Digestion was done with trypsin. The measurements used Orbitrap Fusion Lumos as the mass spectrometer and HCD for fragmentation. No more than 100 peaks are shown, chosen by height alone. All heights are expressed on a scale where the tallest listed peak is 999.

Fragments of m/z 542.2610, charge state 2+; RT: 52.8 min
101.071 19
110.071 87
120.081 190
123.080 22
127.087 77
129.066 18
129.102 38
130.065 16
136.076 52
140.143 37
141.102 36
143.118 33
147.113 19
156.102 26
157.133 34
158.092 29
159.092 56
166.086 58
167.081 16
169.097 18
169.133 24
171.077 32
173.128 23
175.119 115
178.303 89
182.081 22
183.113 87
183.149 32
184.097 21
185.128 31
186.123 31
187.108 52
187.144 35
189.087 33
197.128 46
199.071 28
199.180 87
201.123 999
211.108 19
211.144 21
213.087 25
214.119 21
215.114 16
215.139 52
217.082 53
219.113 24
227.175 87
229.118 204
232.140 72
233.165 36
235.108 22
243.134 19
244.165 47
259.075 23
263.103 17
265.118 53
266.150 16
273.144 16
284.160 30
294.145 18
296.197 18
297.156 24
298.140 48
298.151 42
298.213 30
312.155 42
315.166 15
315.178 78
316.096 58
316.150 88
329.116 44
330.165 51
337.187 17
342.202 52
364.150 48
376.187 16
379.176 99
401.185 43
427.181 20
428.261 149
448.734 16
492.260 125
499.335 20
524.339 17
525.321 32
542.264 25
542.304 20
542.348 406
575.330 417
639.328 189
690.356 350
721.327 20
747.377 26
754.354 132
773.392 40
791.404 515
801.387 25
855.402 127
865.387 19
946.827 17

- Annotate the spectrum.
  175.119 -> y1 +R; 232.140 -> y2 +G; 379.176 -> y3 +M[+15.9949]; 492.260 -> y4 +L; 639.328 -> y5 +F; 754.354 -> y6 +D; 855.402 -> y7 +T; 229.118 -> b2 +DL; 330.165 -> b3 +T; 158.092 -> y1-NH3; 215.114 -> y2-NH3; 315.178 -> y3-CH4SO; 428.261 -> y4-CH4SO; 575.330 -> y5-CH4SO; 690.356 -> y6-CH4SO; 791.404 -> y7-CH4SO; 211.108 -> b2-H2O; 312.155 -> b3-H2O; 427.181 -> b4-H2O; 201.123 -> a2; 542.264 -> parent 2+; 364.150 -> internal TDF; 376.187 -> internal DFL; 120.081 -> imm F

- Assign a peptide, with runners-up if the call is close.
  DLTDFLM[+15.9949]GR
Est. probability: 0.99

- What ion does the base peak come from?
  The signal at m/z 201.123 is annotated a2: the first 2 residues (DL), charge 1+, minus CO.